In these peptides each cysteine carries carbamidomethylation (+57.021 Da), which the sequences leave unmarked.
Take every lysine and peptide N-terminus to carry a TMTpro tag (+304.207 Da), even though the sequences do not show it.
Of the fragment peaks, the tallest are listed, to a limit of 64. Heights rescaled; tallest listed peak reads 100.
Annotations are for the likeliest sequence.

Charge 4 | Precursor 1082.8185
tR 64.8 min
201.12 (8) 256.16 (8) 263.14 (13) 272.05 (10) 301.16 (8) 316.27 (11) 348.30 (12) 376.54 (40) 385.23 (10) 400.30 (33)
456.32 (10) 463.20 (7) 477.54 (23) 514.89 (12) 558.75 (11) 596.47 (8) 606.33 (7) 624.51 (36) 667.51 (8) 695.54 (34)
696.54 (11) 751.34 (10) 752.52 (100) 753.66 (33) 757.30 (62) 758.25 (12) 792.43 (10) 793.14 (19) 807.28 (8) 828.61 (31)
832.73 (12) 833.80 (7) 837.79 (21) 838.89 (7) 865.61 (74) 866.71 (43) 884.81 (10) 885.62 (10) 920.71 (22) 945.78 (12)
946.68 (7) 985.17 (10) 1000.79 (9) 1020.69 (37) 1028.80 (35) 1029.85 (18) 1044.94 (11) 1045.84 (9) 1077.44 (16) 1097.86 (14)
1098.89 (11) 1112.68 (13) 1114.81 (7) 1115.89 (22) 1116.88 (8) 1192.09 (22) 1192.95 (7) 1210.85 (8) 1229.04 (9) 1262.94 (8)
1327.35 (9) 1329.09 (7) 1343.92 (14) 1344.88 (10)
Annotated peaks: 400.30: y3 | 832.73: y4 | 945.78: y5 | 1044.94: y6 | 1192.09: y7 | 1329.09: y8 | 757.30: y10^2 | 884.81: y13^2 | 376.54: b1 | 477.54: b2 | 624.51: b3 | 695.54: b4 | 752.52: b5 | 865.61: b6 | 1028.80: b7 | 1115.89: b8 | 1229.04: b9 | 1343.92: b10 | 1097.86: b8-18 | 1210.85: b9-18 | 667.51: a4 | 837.79: a6 | 1000.79: a7 | 348.30: a1 or b4^2 | 596.47: a3 or y7^2 | 696.54: b4+i | 753.66: b5+i | 833.80: y4+i | 866.71: b6+i | 946.68: y5+i | 1029.85: b7+i | 1045.84: y6+i | 1098.89: b8-18+i | 1116.88: b8+i | 1192.95: y7+i | 1344.88: b10+i
Interpretation: ATFAGLYSLDM(ox)GEEGDQAIAEALAAPSHFVLKPQR (prob. 0.99)
PTMs: oxidation on M11
Chemical formula: C181[13C]14H305N45[15N]4O59S
Calculated mass: 4327.2444 Da
Mass error: +0.1 ppm
Share of listed intensity explained: 70%
Bonds covered: 18 of 34
Order taken from the database: M11-A22, L23-A25, P26-S27, P33-R35

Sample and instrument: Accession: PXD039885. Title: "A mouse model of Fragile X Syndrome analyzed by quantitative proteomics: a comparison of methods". Organism: Mus musculus. Enzyme: trypsin. Mass spectrometer Orbitrap Eclipse, fragmentation HCD. Fragment masses are of low resolution, good to about 0.5 m/z.